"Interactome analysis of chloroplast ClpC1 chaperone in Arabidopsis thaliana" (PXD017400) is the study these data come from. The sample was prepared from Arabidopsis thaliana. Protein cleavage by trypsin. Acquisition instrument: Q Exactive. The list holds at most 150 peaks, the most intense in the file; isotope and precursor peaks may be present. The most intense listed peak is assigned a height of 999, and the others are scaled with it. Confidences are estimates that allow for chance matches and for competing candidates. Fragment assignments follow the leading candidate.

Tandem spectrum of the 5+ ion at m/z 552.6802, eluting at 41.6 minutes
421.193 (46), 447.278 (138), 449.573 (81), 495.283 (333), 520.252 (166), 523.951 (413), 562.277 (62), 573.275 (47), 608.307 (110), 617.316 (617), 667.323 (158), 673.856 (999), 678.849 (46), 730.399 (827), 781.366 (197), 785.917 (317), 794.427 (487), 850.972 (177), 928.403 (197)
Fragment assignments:
  495.283 y9++
  617.316 y11++
  673.856 y12++
  449.573 y12+++
  730.399 y13++
  794.427 y14++
  850.972 y15++
  520.252 b5
  667.323 b6
  781.366 b7
  928.403 b8
  608.307 y11-H2O++
  785.917 y14-NH3++
Likeliest peptide: AHPDVFNM(ox)MLQILEDGRLTDSKGR (0.75) or AHPDVFNMM(ox)LQILEDGRLTDSKGR (0.15)
Observed mass: 2758.365 Da